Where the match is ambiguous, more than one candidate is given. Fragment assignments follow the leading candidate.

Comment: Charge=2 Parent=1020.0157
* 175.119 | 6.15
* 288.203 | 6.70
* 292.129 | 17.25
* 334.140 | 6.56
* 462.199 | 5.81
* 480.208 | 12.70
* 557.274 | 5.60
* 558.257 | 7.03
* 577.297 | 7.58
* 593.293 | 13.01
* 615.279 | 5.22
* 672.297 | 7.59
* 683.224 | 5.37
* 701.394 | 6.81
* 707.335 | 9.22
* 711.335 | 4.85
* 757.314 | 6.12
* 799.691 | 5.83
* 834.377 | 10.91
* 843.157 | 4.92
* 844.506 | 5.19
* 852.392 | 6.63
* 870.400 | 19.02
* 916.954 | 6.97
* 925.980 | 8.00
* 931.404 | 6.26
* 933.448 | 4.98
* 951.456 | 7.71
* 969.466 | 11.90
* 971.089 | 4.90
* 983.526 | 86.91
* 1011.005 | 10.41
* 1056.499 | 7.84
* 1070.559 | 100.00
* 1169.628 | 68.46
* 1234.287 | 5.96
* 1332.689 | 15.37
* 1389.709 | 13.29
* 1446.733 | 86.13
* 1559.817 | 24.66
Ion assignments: 175.119 = y1 +R, 288.203 = y2 +L, 701.394 = y6, 983.526 = y9 +PGQ, 1070.559 = y10 +S, 1169.628 = y11 +V, 1332.689 = y12 +Y, 1389.709 = y13 +G, 1446.733 = y14 +G, 1559.817 = y15 +L, 925.980 = y17^2 +YQ, 480.208 = b4, 593.293 = b5 +L, 707.335 = b7 +GG, 870.400 = b8 +Y, 969.466 = b9 +V, 1056.499 = b10 +S, 334.140 = b3-H2O, 462.199 = b4-H2O, 852.392 = b8-H2O, 951.456 = b9-H2O, 1011.005 = precursor-H2O^2, 292.129 = int YQ
Best hit: STYQLGGYVSPGQQADVLR
Probability: 99%
Modified residues: none
Elemental formula: C89H139N25O30
Monoisotopic mass: 2038.0120 Da
Intensity explained: 84%
From protein: RNA recognition motif 2 protein (TGME49_313910, S8EXT8)
Position in protein: 346-364
Species: Toxoplasma gondii

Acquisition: The sample is from Toxoplasma gondii ME49. Experimental condition: extract: streptavidin enrichment of biotinylated proteins, in-gel tryptic digest. The protein sample was treated with trypsin for digestion.